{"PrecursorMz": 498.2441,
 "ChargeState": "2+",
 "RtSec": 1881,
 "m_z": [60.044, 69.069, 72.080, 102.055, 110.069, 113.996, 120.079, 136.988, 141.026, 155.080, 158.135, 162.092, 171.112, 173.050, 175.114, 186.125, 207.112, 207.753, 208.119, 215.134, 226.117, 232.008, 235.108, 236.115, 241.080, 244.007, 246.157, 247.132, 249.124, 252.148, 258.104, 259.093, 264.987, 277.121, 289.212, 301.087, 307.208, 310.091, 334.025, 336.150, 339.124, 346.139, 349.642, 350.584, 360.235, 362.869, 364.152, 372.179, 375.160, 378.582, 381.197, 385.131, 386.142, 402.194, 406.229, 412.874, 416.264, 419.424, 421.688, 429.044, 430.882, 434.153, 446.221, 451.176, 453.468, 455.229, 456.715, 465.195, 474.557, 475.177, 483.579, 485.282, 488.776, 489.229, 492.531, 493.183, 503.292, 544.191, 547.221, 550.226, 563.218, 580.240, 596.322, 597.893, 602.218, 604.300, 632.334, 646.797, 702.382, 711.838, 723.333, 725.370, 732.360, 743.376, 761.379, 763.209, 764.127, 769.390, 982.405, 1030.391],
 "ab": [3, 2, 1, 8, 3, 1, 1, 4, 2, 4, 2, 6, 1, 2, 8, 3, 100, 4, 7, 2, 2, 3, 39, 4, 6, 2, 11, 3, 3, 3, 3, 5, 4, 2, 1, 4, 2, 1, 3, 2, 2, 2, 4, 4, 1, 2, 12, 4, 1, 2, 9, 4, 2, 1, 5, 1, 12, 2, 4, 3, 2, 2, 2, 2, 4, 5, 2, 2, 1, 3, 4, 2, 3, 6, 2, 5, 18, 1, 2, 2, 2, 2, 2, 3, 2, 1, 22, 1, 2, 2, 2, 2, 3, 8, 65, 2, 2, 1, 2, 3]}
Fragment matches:
| m/z | ion |
|---|---|
| 246.157 | y(2) |
| 416.264 | y(4) |
| 503.292 | y(5) |
| 252.148 | y(5)++ |
| 632.334 | y(6) |
| 761.379 | y(7) |
| 381.197 | y(7)++ |
| 235.108 | b(2) |
| 364.152 | b(3) |
| 493.183 | b(4) |
| 485.282 | y(5)-H2O |
| 743.376 | y(7)-H2O |
| 446.221 | y(8)-NH3++ |
| 346.139 | b(3)-H2O |
| 475.177 | b(4)-H2O |
| 60.044 | a(1) |
| 207.112 | a(2) |
| 336.150 | a(3) |
| 465.195 | a(4) |
| 489.229 | precursor-H2O++ |
| 171.112 | internal GL |
| 241.080 | internal EE-H2O |
| 259.093 | internal EE |
| 102.055 | imm E |
| 120.079 | imm F |
Candidate sequences:
* SFEESGLAR (firm)
Mods: none
Chemical formula: C42H66N12O16
Calculated mass: 994.4720 Da
Precursor mass error: +1.7 ppm
Bonds covered: 5 of 8
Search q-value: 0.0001
Protein: Heat-shock protein Hsp20 (hsp20, I3R1P1)
Protein positions: 19-27
Taxon: Haloferax mediterranei
Neutral mass: 994.474 Da
Order not shown by the fragments: S1-F2, G6-L7, A8-R9

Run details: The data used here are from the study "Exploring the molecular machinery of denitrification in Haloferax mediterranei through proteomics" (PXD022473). The origin of the sample is Haloferax mediterranei ATCC 33500. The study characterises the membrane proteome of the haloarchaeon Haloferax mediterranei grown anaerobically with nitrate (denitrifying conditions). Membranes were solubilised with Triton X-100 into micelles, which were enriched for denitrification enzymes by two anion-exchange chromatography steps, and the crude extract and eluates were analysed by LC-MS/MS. Sample details: strain: R-4 (ATCC 33500); material: membrane fraction (detergent micelles); genotype: wild type; treatment: anaerobic with 50 mM nitrate (denitrifying); time: 6 days anaerobic incubation; medium: 20% salt water with 0.5% yeast extract; extract: Triton X-100 solubilised membrane proteins; method: reversed-phase peptide LC, positive ESI QTOF, Auto MS/MS. The peptides come from proteins digested with trypsin. The experiment used CID for fragmentation.